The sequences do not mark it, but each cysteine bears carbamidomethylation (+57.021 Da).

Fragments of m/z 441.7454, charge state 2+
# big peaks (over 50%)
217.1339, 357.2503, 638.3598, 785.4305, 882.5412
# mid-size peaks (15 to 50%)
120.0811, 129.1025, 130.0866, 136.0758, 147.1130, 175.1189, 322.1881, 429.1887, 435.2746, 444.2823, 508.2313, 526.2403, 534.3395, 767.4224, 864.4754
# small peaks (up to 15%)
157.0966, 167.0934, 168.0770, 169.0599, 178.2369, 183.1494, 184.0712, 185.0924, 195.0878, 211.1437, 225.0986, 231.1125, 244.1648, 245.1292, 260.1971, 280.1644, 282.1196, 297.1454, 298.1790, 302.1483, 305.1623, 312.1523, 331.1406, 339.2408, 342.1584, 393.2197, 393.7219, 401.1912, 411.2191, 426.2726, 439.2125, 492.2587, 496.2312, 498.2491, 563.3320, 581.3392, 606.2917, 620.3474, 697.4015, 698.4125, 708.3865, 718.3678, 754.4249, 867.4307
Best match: PFGHSPLK
How sure: secure, 99%
Molecular formula: C42H63N11O10
Explained intensity: 68%
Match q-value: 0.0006
Neutral mass: 881.476 Da
Termini: one end was not made by the enzyme
Residues the ladder does not order: none
Peak identities:
147.1130 → y1
260.1971 → y2
357.2503 → y3
444.2823 → y4
581.3392 → y5
638.3598 → y6
785.4305 → y7
393.2197 → y7^2
245.1292 → b2
302.1483 → b3
439.2125 → b4
526.2403 → b5
312.1523 → b6^2
129.1025 → y1-H2O
130.0866 → y1-NH3
339.2408 → y3-H2O
426.2726 → y4-H2O
563.3320 → y5-H2O
620.3474 → y6-H2O
767.4224 → y7-H2O
508.2313 → b5-H2O
718.3678 → b7-H2O
217.1339 → a2
498.2491 → a5
157.0966 → int(SP-CO)
167.0934 → int(GH-CO)
183.1494 → int(PL-CO)
185.0924 → int(SP)
195.0878 → int(GH)
211.1437 → int(PL)
225.0986 → int(HS)
280.1644 → int(SPL-H2O)
282.1196 → int(GHS)
298.1790 → int(SPL)
342.1584 → int(FGH)
429.1887 → int(FGHS)
120.0811 → imm. F

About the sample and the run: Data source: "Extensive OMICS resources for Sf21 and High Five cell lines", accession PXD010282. The study's record names Spodoptera frugiperda and Trichoplusia ni. Sample details: strain: High Five; material: cells; extract: tryptic peptides, high pH reversed-phase prefractionated; method: MaxQuant Andromeda peak list, HCD FTMS. Proteins were cut into peptides with trypsin. Fragment m/z values are singly charged equivalents where a charge could be assigned, and as recorded otherwise.